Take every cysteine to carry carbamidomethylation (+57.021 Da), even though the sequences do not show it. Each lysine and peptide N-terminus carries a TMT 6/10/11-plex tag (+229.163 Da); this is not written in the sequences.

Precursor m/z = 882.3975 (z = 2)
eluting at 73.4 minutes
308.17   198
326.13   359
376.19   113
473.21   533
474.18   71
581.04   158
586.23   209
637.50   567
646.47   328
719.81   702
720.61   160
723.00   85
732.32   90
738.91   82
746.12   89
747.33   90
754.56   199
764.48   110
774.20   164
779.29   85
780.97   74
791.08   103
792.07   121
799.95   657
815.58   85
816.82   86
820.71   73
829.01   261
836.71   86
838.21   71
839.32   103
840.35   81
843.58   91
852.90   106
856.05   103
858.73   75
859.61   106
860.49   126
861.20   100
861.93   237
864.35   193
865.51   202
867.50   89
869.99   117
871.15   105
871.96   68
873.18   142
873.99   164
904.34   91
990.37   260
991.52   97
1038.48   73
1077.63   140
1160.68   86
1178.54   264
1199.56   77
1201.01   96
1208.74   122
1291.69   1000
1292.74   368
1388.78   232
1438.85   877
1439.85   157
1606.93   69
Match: MEGNAEESTLFCF (99%)
Modified residues: only the fixed ones
Theoretical neutral mass: 1762.7745 Da
Matched intensity: 40%
Bond coverage: 6 of 12
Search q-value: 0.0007
Protein match: Clathrin heavy chain 1 (CLTC, Q00610)
Position in protein: 206-218
Neutral mass: 1762.780 Da
Stretches of unproven order: M1-A5, C12-F13
Peak assignments:
308.17 y2-H2O
326.13 y2
473.21 y3
474.18 y3 13C
586.23 y4
732.32 b5
774.20 y6
990.37 b7
991.52 b7 13C
1077.63 b8
1178.54 b9
1199.56 y10-H2O
1291.69 b10
1292.74 b10 13C
1438.85 b11
1439.85 b11 13C

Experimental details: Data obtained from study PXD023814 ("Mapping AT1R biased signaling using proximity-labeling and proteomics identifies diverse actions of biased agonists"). The sample material stems from Homo sapiens. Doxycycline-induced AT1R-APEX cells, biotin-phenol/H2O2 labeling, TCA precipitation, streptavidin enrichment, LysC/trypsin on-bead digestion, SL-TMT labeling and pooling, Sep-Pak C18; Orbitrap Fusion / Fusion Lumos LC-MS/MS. Conditions of this sample: material: cells (streptavidin-enriched proximity-labeled proteins); genotype: doxycycline-inducible AT1R-APEX overexpression; extract: biotin-streptavidin enrichment; method: TMT multiplexed labeling, Orbitrap. Proteolysis was carried out with trypsin. Fragmentation was done with CID. Fragment m/z values are accurate only to about 0.5.